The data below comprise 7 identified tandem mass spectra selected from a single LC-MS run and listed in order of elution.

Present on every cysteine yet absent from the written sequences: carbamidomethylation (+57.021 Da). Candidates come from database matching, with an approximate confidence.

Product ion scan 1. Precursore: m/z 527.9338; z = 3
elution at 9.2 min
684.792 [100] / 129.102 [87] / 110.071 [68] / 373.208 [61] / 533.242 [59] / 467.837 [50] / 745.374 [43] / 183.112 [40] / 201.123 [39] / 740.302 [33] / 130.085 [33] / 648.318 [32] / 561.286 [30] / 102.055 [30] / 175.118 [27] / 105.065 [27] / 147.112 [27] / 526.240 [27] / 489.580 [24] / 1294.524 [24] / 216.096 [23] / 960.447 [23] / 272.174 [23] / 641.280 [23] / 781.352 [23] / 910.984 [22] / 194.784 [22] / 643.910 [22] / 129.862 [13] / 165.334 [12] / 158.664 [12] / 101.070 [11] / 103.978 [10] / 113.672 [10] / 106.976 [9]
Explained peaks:
* 147.112 = y1+ +K
* 373.208 = y3+ +PE
* 561.286 = y5+ +ST
* 648.318 = y6+ +S
* 745.374 = y7+ +P
* 129.102 = y1-H2O+
* 130.085 = y1-NH3+
* 102.055 = a1+
* 201.123 = a2+
* 101.070 = imm Q
* 110.071 = imm H
Possible sequences:
1) EVSHKQQPSSTPEK, probability 90%

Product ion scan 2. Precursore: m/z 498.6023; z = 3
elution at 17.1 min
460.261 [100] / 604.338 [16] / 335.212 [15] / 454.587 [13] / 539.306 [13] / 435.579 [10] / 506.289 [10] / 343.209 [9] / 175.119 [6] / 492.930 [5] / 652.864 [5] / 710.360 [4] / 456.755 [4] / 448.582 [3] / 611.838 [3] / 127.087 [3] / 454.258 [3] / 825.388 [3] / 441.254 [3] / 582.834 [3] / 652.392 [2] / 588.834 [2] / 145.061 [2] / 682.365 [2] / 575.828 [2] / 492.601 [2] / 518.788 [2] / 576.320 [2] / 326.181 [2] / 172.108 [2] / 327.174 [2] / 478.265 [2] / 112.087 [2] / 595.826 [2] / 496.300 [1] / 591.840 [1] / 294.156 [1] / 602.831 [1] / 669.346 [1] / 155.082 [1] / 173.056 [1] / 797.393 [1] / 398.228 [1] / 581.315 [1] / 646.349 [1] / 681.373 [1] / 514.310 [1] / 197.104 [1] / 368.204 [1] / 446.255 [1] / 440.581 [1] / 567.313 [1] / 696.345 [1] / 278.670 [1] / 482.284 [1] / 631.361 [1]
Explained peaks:
* 175.119 = y1+ +R
* 343.209 = y3+ +PA
* 172.108 = y3++
* 278.670 = y5++ +GR
* 335.212 = y6++ +L
* 456.755 = y8++ +NE
* 506.289 = y9++ +V
* 441.254 = y12+++ +PGR
* 460.261 = y13+++ +G
* 173.056 = b2+ +DG
* 696.345 = b7+
* 825.388 = b8+ +E
* 326.181 = y3-NH3+
* 482.284 = y4-NH3+
* 539.306 = y5-NH3+
* 652.392 = y6-NH3+
* 575.828 = y10-NH3++
* 604.338 = y11-NH3++
* 652.864 = y12-NH3++
* 681.373 = y13-NH3++
* 145.061 = a2+
* 797.393 = a8+
* 492.601 = precursor-H2O+++
* 492.930 = precursor-NH3+++
* 368.204 = int GPGR
* 112.087 = imm R-NH3
Possible sequences:
1) DGPGRVNELGRPAR, probability 99%

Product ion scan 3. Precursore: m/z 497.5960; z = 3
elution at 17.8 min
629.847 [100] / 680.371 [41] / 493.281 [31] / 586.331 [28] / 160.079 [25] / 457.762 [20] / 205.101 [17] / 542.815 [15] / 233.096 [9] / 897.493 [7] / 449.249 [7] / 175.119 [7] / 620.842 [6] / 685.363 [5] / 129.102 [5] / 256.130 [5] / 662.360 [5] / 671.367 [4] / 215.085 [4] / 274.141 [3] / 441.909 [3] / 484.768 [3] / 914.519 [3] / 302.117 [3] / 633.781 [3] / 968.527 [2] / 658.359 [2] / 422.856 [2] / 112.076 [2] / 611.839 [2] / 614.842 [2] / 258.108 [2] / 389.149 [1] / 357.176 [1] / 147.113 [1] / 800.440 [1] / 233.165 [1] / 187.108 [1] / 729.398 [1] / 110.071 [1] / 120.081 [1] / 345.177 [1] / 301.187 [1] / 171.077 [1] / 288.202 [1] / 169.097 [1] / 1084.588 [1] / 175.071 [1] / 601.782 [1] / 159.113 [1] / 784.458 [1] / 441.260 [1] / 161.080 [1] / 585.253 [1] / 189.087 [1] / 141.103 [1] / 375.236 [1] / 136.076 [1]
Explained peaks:
* 175.119 = y1+ +R
* 288.202 = y2+ +I
* 375.236 = y3+ +S
* 914.519 = y8+
* 457.762 = y8++
* 493.281 = y9++ +A
* 542.815 = y10++ +V
* 586.331 = y11++ +S
* 629.847 = y12++ +S
* 680.371 = y13++ +T
* 233.096 = b2+ +MT
* 729.398 = y6-NH3+
* 800.440 = y7-NH3+
* 897.493 = y8-NH3+
* 449.249 = y8-NH3++
* 968.527 = y9-NH3+
* 484.768 = y9-NH3++
* 620.842 = y12-H2O++
* 671.367 = y13-H2O++
* 215.085 = b2-H2O+
* 302.117 = b3-H2O+
* 389.149 = b4-H2O+
* 205.101 = a2+
* 141.103 = int AP-CO
* 159.113 = int SV-CO
* 169.097 = int AP
* 171.077 = int TS-H2O
* 175.071 = int SS
* 187.108 = int SV
* 189.087 = int TS
* 256.130 = int PAS
* 274.141 = int SSV
* 345.177 = int SSVA
Possible sequences:
1) MTSSVAPASQRSIR, probability 99%

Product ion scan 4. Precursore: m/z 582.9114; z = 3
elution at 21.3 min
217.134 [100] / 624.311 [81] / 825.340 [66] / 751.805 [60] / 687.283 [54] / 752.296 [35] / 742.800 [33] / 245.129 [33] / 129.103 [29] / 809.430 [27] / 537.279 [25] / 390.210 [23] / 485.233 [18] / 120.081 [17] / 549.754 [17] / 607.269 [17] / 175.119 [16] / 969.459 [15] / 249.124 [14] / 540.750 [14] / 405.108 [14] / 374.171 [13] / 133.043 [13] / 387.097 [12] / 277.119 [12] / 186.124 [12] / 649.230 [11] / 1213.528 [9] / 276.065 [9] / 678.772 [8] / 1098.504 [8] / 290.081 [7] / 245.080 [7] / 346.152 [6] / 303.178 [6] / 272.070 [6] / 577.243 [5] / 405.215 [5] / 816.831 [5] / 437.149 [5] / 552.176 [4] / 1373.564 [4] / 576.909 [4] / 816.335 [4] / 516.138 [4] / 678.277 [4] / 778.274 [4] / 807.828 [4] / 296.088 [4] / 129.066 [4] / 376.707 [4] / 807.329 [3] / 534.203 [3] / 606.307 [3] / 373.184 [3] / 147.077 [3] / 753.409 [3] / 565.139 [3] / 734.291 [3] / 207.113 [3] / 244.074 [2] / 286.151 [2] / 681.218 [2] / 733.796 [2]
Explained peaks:
* 175.119 = y1+ +R
* 303.178 = y2+ +Q
* 390.210 = y3+ +S
* 537.279 = y4+ +F
* 624.311 = y5+ +S
* 376.707 = y6++ +K
* 809.430 = y7+ +G
* 405.215 = y7++
* 969.459 = y8+ +C
* 485.233 = y8++
* 1098.504 = y9+ +E
* 549.754 = y9++
* 1213.528 = y10+ +D
* 607.269 = y10++
* 1373.564 = y11+ +C
* 687.283 = y11++
* 751.805 = y12++ +E
* 825.340 = y13++ +F
* 245.129 = b2+ +PF
* 374.171 = b3+ +E
* 534.203 = b4+ +C
* 649.230 = b5+ +D
* 778.274 = b6+ +E
* 286.151 = y2-NH3+
* 373.184 = y3-NH3+
* 606.307 = y5-H2O+
* 540.750 = y9-H2O++
* 678.277 = y11-H2O++
* 678.772 = y11-NH3++
* 742.800 = y12-H2O++
* 816.335 = y13-H2O++
* 816.831 = y13-NH3++
* 217.134 = a2+
* 576.909 = precursor-H2O+++
* 577.243 = precursor-NH3+++
* 186.124 = int GK
* 245.080 = int DE
* 249.124 = int FE-CO
* 272.070 = int EC-H2O
* 276.065 = int CD
* 277.119 = int FE
* 290.081 = int EC
* 346.152 = int CGK
* 387.097 = int ECD-H2O
* 405.108 = int ECD
* 437.149 = int FEC
* 552.176 = int FECD
* 565.139 = int CDEC
* 120.081 = imm F
* 133.043 = imm C(cam)
Possible sequences:
1) PFECDECGKSFSQR, probability 99%

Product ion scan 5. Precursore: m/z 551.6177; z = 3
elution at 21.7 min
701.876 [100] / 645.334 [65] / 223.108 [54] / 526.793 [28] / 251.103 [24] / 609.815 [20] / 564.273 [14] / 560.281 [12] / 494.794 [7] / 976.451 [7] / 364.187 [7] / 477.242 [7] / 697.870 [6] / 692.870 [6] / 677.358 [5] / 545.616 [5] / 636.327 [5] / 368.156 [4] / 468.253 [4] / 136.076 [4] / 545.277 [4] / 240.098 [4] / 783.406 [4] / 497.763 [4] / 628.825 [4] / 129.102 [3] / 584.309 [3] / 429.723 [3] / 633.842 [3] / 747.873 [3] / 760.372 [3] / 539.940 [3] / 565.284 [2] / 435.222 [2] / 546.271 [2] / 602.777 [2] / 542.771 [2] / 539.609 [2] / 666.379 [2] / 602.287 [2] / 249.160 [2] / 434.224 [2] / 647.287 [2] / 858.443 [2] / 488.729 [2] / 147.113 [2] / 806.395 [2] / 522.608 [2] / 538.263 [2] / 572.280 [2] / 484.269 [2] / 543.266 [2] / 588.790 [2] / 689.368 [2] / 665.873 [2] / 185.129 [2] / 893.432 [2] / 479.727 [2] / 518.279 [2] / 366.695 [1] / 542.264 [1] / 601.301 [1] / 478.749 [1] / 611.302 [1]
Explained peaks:
* 147.113 = y1+ +K
* 434.224 = y4+ +TGE
* 478.749 = y8++
* 560.281 = y9++ +Y
* 609.815 = y10++ +V
* 645.334 = y11++ +A
* 701.876 = y12++ +L
* 468.253 = y12+++
* 783.406 = y13++ +Y
* 522.608 = y13+++
* 251.103 = b2+ +SY
* 364.187 = b3+ +L
* 435.222 = b4+ +A
* 129.102 = y1-H2O+
* 636.327 = y11-H2O++
* 692.870 = y12-H2O++
* 223.108 = a2+
* 545.616 = precursor-H2O+++
* 185.129 = int LA
* 136.076 = imm Y
Possible sequences:
1) SYLAVYQRTHTGEK, probability 99%

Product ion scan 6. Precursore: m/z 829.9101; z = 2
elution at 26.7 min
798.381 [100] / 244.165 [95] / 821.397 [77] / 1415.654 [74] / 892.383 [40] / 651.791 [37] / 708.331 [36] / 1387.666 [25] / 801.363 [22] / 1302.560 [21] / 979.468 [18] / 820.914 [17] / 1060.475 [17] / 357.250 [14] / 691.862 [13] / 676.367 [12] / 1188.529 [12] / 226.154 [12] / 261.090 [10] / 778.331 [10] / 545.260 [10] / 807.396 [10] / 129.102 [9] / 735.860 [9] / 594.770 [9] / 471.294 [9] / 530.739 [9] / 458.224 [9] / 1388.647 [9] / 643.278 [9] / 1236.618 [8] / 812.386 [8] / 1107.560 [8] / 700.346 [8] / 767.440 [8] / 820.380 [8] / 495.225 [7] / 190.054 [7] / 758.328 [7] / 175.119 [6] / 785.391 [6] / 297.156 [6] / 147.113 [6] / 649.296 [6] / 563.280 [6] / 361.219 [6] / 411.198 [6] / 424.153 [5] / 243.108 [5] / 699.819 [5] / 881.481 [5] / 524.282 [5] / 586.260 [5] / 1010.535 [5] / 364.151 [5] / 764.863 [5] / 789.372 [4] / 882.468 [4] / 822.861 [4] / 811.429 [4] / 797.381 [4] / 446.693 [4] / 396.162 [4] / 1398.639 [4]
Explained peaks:
* 147.113 = y1+ +K
* 244.165 = y2+ +P
* 357.250 = y3+ +L
* 471.294 = y4+ +N
* 767.440 = y7+ +PAQ
* 881.481 = y8+ +N
* 1010.535 = y9+ +E
* 649.296 = b5+
* 778.331 = b6+ +E
* 892.383 = b7+ +N
* 446.693 = b7++
* 495.225 = b8++ +P
* 1060.475 = b9+ +A
* 530.739 = b9++
* 1188.529 = b10+ +Q
* 594.770 = b10++
* 1302.560 = b11+ +N
* 651.791 = b11++
* 1415.654 = b12+ +L
* 708.331 = b12++
* 129.102 = y1-H2O+
* 226.154 = y2-H2O+
* 586.260 = b10-NH3++
* 643.278 = b11-NH3++
* 1398.639 = b12-NH3+
* 699.819 = b12-NH3++
* 1387.666 = a12+
* 820.914 = precursor-H2O++
* 821.397 = precursor-NH3++
* 243.108 = int QN
* 297.156 = int PAQ
* 364.151 = int EFS
* 411.198 = int NPAQ
* 524.282 = int PAQNL
Possible sequences:
1) REFSEENPAQNLPK, probability 99%

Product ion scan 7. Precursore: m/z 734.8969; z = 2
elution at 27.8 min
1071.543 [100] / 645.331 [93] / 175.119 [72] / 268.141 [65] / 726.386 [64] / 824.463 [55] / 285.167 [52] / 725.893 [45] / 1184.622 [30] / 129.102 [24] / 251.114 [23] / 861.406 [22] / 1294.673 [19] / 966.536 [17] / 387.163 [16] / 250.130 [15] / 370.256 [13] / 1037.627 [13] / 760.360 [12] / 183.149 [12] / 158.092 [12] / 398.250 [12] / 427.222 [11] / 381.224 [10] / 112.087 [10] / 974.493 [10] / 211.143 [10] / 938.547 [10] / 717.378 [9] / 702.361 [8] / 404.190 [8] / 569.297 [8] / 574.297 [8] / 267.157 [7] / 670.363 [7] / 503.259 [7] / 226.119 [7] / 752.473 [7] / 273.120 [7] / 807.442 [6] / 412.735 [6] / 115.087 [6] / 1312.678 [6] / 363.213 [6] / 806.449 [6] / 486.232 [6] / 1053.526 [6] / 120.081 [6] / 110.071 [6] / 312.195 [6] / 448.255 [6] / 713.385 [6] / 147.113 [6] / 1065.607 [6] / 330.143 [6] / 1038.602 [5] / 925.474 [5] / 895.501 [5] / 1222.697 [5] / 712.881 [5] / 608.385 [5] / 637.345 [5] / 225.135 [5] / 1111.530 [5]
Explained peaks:
* 175.119 = y1+ +R
* 404.190 = y4+ +GGD
* 503.259 = y5+ +V
* 574.297 = y6+ +A
* 645.331 = y7+ +A
* 760.360 = y8+ +D
* 861.406 = y9+ +T
* 974.493 = y10+ +L
* 1071.543 = y11+ +P
* 1184.622 = y12+ +I
* 285.167 = b2+ +QR
* 398.250 = b3+ +I
* 608.385 = b5+ +PL
* 824.463 = b7+ +TD
* 412.735 = b7++
* 895.501 = b8+ +A
* 448.255 = b8++
* 966.536 = b9+ +A
* 1065.607 = b10+ +V
* 1294.673 = b13+ +GGD
* 158.092 = y1-NH3+
* 273.120 = y2-NH3+
* 330.143 = y3-NH3+
* 387.163 = y4-NH3+
* 486.232 = y5-NH3+
* 1053.526 = y11-H2O+
* 267.157 = b2-H2O+
* 268.141 = b2-NH3+
* 381.224 = b3-NH3+
* 806.449 = b7-H2O+
* 807.442 = b7-NH3+
* 370.256 = a3+
* 938.547 = a9+
* 725.893 = precursor-H2O++
* 726.386 = precursor-NH3++
* 183.149 = int IP-CO
* 211.143 = int IP
* 427.222 = int PLTD
* 569.297 = int PLTDAA
* 112.087 = imm R-NH3
Possible sequences:
1) QRIPLTDAAVGGDR, probability 99%

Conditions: The sample: run type: standard. How were the ions fragmented? By HCD. No biological sample was used; the peptides were synthesised.